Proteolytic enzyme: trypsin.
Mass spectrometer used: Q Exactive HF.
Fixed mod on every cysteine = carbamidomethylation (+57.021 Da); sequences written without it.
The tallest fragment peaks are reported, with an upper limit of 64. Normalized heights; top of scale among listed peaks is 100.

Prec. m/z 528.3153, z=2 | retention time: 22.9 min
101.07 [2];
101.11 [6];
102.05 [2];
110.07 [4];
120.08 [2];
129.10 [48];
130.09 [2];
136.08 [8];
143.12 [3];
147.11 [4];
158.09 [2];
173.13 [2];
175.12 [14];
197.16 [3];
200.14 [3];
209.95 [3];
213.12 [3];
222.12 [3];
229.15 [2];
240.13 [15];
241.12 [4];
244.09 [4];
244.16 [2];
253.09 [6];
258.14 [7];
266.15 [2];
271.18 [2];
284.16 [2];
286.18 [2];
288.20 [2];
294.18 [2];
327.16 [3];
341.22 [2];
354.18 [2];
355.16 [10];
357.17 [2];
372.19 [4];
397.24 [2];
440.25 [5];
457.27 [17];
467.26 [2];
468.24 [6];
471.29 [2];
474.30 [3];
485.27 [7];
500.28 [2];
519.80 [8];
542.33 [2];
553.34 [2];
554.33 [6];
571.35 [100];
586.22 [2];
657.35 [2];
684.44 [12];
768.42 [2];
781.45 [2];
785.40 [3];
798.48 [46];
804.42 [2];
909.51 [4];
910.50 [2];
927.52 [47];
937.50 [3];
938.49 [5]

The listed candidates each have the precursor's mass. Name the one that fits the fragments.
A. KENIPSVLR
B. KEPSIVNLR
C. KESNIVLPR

Candidate A: KENIPSVLR.

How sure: 99%
Assignments: 571.35 = y5 | 927.52 = y8 | 798.48 = y7 | 457.27 = y4-NH3 | 240.13 = b2-H2O | 175.12 = y1 | 684.44 = y6 | 355.16 = b3-NH3 | 519.80 = precursor-NH3++ | 258.14 = b2 | 485.27 = b4 | 554.33 = y5-NH3 | 101.11 = a1 | 468.24 = b4-NH3 | 244.09 = int EN | 372.19 = b3 | 909.51 = y8-H2O | 241.12 = b2-NH3 | 474.30 = y4 | 354.18 = b3-H2O | 271.18 = y2-NH3 | 781.45 = y7-NH3 | 910.50 = y8-NH3 | 284.16 = int PSV | 357.17 = int ENI | 553.34 = y5-H2O | 768.42 = b7 | 288.20 = y2 | 467.26 = b4-H2O | 286.18 = y5++ | 158.09 = y1-NH3 | 266.15 = int PSV-H2O | 397.24 = int IPSV | 102.05 = immonium E